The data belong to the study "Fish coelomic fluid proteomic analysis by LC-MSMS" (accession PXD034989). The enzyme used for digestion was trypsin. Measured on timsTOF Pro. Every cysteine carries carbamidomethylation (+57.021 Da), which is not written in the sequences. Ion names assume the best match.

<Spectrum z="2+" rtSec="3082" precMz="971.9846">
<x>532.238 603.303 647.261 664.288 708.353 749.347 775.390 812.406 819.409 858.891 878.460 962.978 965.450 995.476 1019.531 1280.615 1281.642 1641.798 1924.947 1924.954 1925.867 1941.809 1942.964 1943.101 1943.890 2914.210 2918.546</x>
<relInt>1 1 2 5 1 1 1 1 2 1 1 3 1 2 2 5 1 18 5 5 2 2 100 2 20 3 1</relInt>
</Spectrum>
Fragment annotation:
819.409	y7
1019.531	y9 +SL
708.353	y13^2+
1641.798	y15 +PE
812.406	y15-H2O^2+
962.978	precursor-H2O^2+
1942.964	precursor
Putative peptide: STIPEHSTASLSEVITDR
Estimated confidence: toss-up
Precursor neutral mass: 1941.955 Da